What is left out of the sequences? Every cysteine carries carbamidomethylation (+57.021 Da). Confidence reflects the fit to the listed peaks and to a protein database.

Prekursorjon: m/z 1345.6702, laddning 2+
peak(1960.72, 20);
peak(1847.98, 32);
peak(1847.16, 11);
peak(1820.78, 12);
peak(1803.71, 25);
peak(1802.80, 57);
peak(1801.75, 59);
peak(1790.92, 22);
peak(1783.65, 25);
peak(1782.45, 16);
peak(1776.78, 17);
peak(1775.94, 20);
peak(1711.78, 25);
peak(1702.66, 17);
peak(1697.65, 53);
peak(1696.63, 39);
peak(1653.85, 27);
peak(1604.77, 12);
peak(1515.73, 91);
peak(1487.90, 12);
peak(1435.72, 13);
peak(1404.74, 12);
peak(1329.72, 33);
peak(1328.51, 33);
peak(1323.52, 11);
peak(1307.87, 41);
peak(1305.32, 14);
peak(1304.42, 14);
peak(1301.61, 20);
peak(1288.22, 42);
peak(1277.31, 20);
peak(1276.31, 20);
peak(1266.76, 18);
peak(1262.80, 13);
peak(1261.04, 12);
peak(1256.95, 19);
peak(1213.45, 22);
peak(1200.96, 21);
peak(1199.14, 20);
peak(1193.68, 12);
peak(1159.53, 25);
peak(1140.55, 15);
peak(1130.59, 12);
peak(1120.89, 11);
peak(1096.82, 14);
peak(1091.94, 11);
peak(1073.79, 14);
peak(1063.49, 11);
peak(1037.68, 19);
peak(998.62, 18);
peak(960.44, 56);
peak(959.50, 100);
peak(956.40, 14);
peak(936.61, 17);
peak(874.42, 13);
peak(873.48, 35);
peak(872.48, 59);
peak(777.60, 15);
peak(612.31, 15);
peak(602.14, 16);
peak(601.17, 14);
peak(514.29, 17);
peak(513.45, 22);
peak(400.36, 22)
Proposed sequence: CGDADVIIAGGQENMSLSPYVLPGAR, strong
Mods: only the fixed ones
Molecular formula: C114H184N32O39S2
Theoretical neutral mass: 2689.2840 Da
Error: +15.6 ppm
Share of listed intensity explained: 33%
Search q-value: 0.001
Precursor neutral mass: 2689.326 Da
Stretches of unproven order: C1-A9, G10-E13, N14-M15, S16-L17, P19-Y20, P23-R26
Ions assigned: [(400.36, "y4"), (513.45, "y5"), (612.31, "y6"), (872.48, "y8"), (873.48, "y8 isotope"), (959.50, "y9"), (960.44, "y9 isotope"), (1140.55, "b12-NH3"), (1159.53, "y11"), (1404.74, "y13"), (1775.94, "y17"), (1776.78, "y17 isotope"), (1801.75, "b18-NH3"), (1802.80, "b18-NH3 isotope")]

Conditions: Sample details: organism: Azotobacter chroococcum; strain: NCIMB 8003; material: cells. Proteolysis: trypsin. The mass spectrometer used was Orbitrap Fusion, with CID as the fragmentation method. MS2 resolution: low (0.5 m/z tolerance).